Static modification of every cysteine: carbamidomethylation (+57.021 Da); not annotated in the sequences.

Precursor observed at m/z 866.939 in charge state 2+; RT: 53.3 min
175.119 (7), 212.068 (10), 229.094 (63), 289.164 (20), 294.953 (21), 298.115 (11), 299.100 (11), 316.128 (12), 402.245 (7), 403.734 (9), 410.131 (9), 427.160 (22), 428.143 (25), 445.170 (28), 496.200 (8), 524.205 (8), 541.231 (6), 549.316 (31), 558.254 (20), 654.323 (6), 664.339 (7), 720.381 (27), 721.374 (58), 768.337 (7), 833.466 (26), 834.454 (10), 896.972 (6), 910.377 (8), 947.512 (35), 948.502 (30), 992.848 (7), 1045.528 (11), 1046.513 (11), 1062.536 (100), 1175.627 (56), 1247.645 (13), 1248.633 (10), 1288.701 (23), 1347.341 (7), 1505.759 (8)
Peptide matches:
1. NNSELLNNLGN(+0.98)FINR	0.55
2. NNSELLN(+0.98)NLGNFINR	0.25
3. NNSELLNN(+0.98)LGNFINR	0.20
Source protein: Methionine--tRNA ligase, cytoplasmic (MARS1, P56192)
Organism: Homo sapiens
Precursor neutral mass: 1731.863 Da
Assigned peaks (top candidate): y1 175.12, b2-NH3 212.07, b2 229.09, y2 289.16, b3-H2O 298.12, b3-NH3 299.10, b3 316.13, y3 402.25, b4-H2O 427.16, b4-NH3 428.14, b4 445.17, b5-NH3 541.23, y4 549.32, b5 558.25, y5 664.34, y6 721.37, y7 834.45, y8 948.50, y9 1062.54, y10 1175.63, y11 1288.70

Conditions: Sample source (organism): Homo sapiens. Cleaved with trypsin. How were the ions fragmented? By HCD.